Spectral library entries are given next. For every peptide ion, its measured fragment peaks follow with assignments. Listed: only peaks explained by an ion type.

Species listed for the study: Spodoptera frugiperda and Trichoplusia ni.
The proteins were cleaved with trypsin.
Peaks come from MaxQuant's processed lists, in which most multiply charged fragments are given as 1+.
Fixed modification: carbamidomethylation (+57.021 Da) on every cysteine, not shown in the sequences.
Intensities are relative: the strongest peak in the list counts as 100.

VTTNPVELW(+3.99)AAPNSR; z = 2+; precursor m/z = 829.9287
1458.733 : 6.8% y13
1357.687 : 9.6% y12
1243.642 : 100.0% y11
1146.589 : 17.7% y10
1047.521 : 50.7% y9
1029.509 : 8.5% y9-H2O
918.479 : 50.9% y8
805.395 : 54.9% y7
788.368 : 17.8% y7-NH3
615.320 : 45.3% y6
544.284 : 43.5% y5
496.239 : 6.9% b5-NH3
473.249 : 61.1% y4
456.221 : 19.2% y4-NH3
439.256 : 12.5% internal-PVEL
398.205 : 7.0% b4-H2O
326.170 : 38.0% internal-PVE
317.145 : 6.8% internal-TTN
311.171 : 6.3% internal-NPV
299.135 : 7.5% internal-PNS
284.160 : 20.7% b3-H2O
216.098 : 18.1% internal-TN
212.103 : 13.3% internal-NP
201.123 : 31.8% b2
198.087 : 5.9% internal-TN-H2O
197.128 : 23.8% internal-PV
188.103 : 6.4% internal-TN-CO
183.113 : 15.3% b2-H2O
175.119 : 33.7% y1
173.129 : 22.8% a2
169.134 : 73.6% internal-PV-CO
Certainty: 90%

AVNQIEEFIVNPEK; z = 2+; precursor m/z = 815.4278
1217.642 : 28.5% y10
1104.557 : 53.8% y9
975.517 : 20.1% y8
846.475 : 22.6% y7
586.319 : 29.9% y5
519.248 : 15.9% internal-IEEF
487.253 : 61.3% y4
470.228 : 27.2% y4-NH3
406.161 : 18.7% internal-EEF
373.208 : 100.0% y3
356.194 : 16.6% internal-NQI
285.156 : 26.0% b3
171.113 : 50.0% b2
147.113 : 33.1% y1
143.118 : 72.4% a2
130.086 : 15.0% y1-NH3
129.102 : 33.1% y1-H2O
120.081 : 29.6% F immonium
Certainty: 99%

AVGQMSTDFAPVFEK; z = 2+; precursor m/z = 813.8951
1271.597 : 17.9% y11
1140.558 : 30.7% y10
1053.524 : 18.3% y9
952.478 : 15.7% y8
837.452 : 17.2% y7
690.384 : 21.4% y6
619.346 : 100.0% y5
473.241 : 16.5% internal-PVFE
423.225 : 41.6% y3
364.150 : 6.4% internal-TDF
356.193 : 9.3% b4
344.197 : 12.7% internal-PVF
317.128 : 7.6% internal-GQM
285.155 : 12.2% internal-VGQ
276.155 : 11.5% y2
258.145 : 27.4% y2-H2O
228.134 : 10.4% b3
171.113 : 61.4% b2
147.113 : 27.8% y1
143.118 : 74.4% a2
130.086 : 14.0% y1-NH3
129.102 : 25.7% y1-H2O
120.081 : 25.8% F immonium
Certainty: 99%

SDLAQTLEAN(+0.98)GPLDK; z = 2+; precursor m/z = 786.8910
1257.633 : 11.6% y12
1186.600 : 10.5% y11
1169.571 : 17.3% y11-NH3
1168.585 : 9.0% y11-H2O
1058.538 : 43.4% y10
957.489 : 29.0% y9
844.405 : 36.3% y8
826.393 : 10.9% y8-H2O
715.362 : 35.5% y7
644.325 : 25.3% y6
529.299 : 100.0% y5
498.220 : 8.5% b5-NH3
472.279 : 27.1% y4
387.188 : 22.0% b4
383.193 : 16.8% internal-N(+0.98)GPL
369.176 : 6.2% b4-H2O
359.193 : 7.5% a4
326.171 : 14.3% internal-PLD
316.150 : 87.6% b3
300.155 : 7.4% internal-DLA
298.139 : 7.7% b3-H2O
288.156 : 8.1% a3
270.108 : 8.3% internal-N(+0.98)GP
268.166 : 7.6% internal-GPL
262.140 : 29.1% y2
243.134 : 11.3% internal-LE
230.113 : 8.6% internal-QT
229.117 : 7.8% internal-DL
215.139 : 20.5% internal-TL
212.103 : 9.6% internal-QT-H2O
211.144 : 9.4% internal-PL
203.066 : 27.1% b2
201.124 : 10.5% internal-DL-CO
200.103 : 14.0% internal-AQ
197.129 : 6.4% internal-TL-H2O
185.129 : 11.2% internal-LA
183.149 : 9.0% internal-PL-CO
175.071 : 6.4% a2
157.134 : 7.8% internal-LA-CO
155.082 : 11.3% internal-GP
147.113 : 18.2% y1
130.087 : 9.4% y1-NH3
129.102 : 17.3% y1-H2O
Certainty: 99%